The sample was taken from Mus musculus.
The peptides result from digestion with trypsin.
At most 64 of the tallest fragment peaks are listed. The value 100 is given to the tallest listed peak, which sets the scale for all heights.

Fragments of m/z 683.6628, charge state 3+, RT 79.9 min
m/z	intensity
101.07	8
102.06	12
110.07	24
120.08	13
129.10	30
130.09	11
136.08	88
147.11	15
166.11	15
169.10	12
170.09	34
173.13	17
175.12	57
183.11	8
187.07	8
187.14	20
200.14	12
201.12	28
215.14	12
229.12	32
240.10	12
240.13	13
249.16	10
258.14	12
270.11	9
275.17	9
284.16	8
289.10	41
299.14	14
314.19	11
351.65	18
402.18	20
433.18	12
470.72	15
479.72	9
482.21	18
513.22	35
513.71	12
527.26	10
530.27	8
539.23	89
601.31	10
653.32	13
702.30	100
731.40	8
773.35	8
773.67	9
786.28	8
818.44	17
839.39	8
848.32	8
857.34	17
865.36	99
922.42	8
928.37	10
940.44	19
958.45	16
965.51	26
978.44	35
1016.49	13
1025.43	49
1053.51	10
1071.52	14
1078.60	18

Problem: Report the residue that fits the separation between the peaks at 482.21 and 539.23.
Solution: Observed difference: 57.02. Matching residue: glycine (G). Residue mass: 57.02.

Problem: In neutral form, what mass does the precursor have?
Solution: It is 2047.967 Da, since (m/z − 1.00728) × 3 gives that value.

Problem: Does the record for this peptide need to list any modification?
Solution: Yes. Modification(s): trioxidation on C15.

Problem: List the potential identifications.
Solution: EQGKEVGETLLYYGC(triox)RR (confidence 0.85)

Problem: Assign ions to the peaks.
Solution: 101.07 Q immonium | 102.06 a1 | 136.08 Y immonium | 166.11 y2++ | 175.12 y1 | 187.07 internal-GE | 187.14 internal-TL-CO | 201.12 internal-EV-CO | 215.14 internal-TL | 229.12 internal-EV | 240.10 b2-H2O | 240.13 internal-KE-H2O | 258.14 internal-KE | 314.19 y2-NH3 | 351.65 y5++ | 433.18 y6++ | 470.72 b9-H2O++ | 479.72 b9++ | 482.21 y3 | 527.26 b10-H2O++ | 539.23 y4 | 653.32 b6-H2O | 702.30 y5 | 839.39 b8-H2O | 848.32 y6-NH3 | 865.36 y6 | 940.44 b9-H2O | 958.45 b9 | 978.44 y7 | 1053.51 b10-H2O | 1071.52 b10

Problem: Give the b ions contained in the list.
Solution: b9 and b10.

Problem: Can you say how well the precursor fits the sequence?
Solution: The theoretical value, m/z 683.6617, yields a relative error of +1.6 ppm.

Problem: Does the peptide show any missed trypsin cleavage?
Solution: 2, namely after K4 and R16.